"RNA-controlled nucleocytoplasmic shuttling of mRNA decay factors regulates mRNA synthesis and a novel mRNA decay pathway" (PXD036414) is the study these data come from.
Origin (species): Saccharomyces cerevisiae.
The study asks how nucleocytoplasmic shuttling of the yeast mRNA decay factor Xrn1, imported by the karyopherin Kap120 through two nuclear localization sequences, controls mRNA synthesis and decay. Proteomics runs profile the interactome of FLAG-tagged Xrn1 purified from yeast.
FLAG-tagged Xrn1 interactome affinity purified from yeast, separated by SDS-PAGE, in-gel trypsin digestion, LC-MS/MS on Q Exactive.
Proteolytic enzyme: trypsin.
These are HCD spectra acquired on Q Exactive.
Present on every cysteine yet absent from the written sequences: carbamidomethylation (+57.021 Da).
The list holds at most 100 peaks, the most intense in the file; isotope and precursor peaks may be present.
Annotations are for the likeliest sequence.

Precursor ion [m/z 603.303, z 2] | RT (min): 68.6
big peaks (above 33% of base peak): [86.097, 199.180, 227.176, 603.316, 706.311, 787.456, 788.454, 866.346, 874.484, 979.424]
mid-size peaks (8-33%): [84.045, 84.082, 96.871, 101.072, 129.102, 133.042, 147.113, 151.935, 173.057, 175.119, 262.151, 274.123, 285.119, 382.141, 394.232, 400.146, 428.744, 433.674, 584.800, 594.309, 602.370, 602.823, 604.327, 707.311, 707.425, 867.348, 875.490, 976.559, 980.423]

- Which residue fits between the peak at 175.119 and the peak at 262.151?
  The gap comes to 87.032. The residue that fits is serine (S), residue mass 87.032.

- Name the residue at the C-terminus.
  R (arginine).

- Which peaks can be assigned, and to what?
  86.10 immonium L/I; 227.18 b2; 866.35 y8; 199.18 a2; 979.42 y9; 706.31 y7; 262.15 y2; 867.35 y8 isotope; 980.42 y9 isotope; 707.31 y7 isotope; 433.67 y8^2; 175.12 y1; 173.06 internal GD; 133.04 immonium C(cam); 274.12 internal IC

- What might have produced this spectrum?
  LLICANSGDSR (almost certain)

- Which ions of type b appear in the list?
  b2.

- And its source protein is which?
  Protein phosphatase 2C homolog 3 (PTC3, P34221), residues 133 to 143.